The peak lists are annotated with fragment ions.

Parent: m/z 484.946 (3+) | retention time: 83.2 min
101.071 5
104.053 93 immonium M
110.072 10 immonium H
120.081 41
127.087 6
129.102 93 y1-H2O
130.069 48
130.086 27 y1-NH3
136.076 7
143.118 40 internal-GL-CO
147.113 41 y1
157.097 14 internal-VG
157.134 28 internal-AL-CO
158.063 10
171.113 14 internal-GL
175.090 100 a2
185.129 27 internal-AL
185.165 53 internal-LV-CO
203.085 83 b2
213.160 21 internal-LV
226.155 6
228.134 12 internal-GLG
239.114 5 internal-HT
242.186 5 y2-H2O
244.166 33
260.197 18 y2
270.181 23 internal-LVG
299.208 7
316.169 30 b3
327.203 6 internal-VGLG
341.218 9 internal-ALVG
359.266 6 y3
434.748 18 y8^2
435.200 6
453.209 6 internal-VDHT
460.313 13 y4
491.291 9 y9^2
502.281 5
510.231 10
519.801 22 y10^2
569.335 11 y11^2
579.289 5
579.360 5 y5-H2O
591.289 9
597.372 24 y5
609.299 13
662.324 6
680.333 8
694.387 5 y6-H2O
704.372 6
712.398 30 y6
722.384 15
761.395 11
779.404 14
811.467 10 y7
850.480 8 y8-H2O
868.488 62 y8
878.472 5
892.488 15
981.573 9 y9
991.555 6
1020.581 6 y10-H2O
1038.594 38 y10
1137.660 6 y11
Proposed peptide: MALVGLGVDHTVLK
Reliability: 99%
PTMs: none
Molecular formula: C65H113N17O18S
Observed mass: 1451.816 Da
Residues whose order the peaks leave open: M1-A2

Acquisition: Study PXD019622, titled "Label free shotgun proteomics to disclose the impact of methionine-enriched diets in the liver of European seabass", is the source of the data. The sample originates from Dicentrarchus labrax. Sample details: material: liver; time: 85 days of feeding. The proteins had been digested by trypsin. The mass spectrometer was Q Exactive.